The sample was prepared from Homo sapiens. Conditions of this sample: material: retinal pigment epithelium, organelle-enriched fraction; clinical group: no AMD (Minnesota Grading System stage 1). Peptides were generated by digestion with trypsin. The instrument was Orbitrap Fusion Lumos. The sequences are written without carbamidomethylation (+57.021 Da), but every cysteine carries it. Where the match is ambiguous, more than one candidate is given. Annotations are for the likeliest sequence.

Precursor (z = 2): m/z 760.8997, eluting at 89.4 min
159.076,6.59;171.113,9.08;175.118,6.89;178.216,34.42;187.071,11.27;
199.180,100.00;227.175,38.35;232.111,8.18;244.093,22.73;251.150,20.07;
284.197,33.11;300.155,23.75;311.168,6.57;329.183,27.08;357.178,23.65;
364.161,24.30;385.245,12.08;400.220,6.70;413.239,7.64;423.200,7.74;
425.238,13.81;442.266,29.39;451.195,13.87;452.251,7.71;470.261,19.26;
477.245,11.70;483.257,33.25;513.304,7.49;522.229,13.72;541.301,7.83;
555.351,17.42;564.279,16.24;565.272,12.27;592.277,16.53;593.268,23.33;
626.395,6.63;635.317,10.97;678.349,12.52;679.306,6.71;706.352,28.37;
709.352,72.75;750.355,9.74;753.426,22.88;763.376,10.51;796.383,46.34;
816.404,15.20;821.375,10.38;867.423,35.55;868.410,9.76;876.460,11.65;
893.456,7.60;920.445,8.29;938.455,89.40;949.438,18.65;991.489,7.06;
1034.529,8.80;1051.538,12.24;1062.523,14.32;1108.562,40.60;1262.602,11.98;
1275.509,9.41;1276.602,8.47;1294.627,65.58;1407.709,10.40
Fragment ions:
- y4, 483.257
- y6, 709.352
- y7, 796.383
- y8, 867.423
- y9, 938.455
- y10, 1051.538
- y11, 1108.562
- y13, 1294.627
- y14, 1407.709
- b2, 227.175
- b3, 284.197
- b4, 413.239
- b5, 470.261
- y9-H2O, 920.445
- b5-H2O, 452.251
- a2, 199.180
- a4, 385.245
- a5, 442.266
- int AS, 159.076
- int LG, 171.113
- int GE, 187.071
- int GEG, 244.093
- int HI, 251.150
- int LGE, 300.155
- int LGEG, 357.178
- int PEH, 364.161
- int SPEH, 451.195
- int PEHI, 477.245
Rank 1: ILGEGIAASPEHIDV
Estimated confidence: very strong, 99%
Modifications: none; Error: -2.2 ppm; Intensity explained: 64%; From protein: Peroxisomal bifunctional enzyme (EHHADH, Q08426); Location: 634-648; Neutral mass: 1519.785 Da; Termini: one end was not made by the enzyme